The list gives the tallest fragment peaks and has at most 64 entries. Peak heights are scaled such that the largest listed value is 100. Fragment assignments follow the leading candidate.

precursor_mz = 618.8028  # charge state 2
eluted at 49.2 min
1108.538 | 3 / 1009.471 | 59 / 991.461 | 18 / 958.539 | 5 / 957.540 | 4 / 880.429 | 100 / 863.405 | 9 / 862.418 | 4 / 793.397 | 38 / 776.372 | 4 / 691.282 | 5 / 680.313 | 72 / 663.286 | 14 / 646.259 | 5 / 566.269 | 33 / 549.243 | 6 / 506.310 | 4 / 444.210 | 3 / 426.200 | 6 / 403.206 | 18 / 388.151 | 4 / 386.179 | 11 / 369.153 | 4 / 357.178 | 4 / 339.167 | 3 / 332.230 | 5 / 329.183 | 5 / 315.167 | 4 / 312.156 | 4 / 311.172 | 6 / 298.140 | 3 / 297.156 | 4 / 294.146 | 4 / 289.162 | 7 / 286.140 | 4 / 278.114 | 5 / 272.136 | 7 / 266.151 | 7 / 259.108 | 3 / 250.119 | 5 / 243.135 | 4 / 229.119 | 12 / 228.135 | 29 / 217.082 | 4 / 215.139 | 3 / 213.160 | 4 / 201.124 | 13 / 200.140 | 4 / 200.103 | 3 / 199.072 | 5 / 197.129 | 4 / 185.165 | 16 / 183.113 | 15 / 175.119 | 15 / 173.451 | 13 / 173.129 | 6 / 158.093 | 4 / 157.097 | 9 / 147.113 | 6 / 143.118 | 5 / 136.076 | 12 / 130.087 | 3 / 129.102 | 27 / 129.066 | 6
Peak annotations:
ion	m/z
b(2)	129.066
internal GV-CO	129.102
imm(Y)	136.076
internal GV	157.097
y(1)-NH3	158.093
internal SL-CO	173.129
y(1)	175.119
internal SL-H2O	183.113
internal ES-H2O	199.072
a(3)	200.140
internal SL	201.124
internal ES	217.082
b(3)	228.135
internal VE	229.119
internal NY-CO	250.119
y(2)-NH3	272.136
internal NY	278.114
internal GVE	286.140
y(2)	289.162
internal SLN-H2O	297.156
internal SLN	315.167
a(4)	329.183
b(4)-H2O	339.167
b(4)	357.178
y(3)-NH3	386.179
y(3)	403.206
b(5)-H2O	426.200
b(5)	444.210
y(4)-NH3	549.243
y(4)	566.269
y(5)-NH3	663.286
y(5)	680.313
y(6)-NH3	776.372
y(6)	793.397
y(7)-H2O	862.418
y(7)-NH3	863.405
y(7)	880.429
y(8)-H2O	991.461
y(8)	1009.471
y(9)	1108.538
Plausible peptides:
* AGVESLNYNNR | confident
Elemental formula: C51H81N17O19; Theoretical neutral mass: 1235.5895 Da; Intensity explained: 83%; Cleavages seen: 9 of 10; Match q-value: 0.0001; Protein: Peptidase, U32 family (yegQ, D5RCV1); Position in protein: 307-317; Organism: Fusobacterium nucleatum

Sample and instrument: Source organism: Fusobacterium nucleatum subsp. nucleatum ATCC 23726. Recorded for this sample: strain: ATCC 23726; material: cells; genome: NZ_CP028109.1. Digest: trypsin. Peptides were fragmented with HCD and the spectra were recorded on Orbitrap Fusion.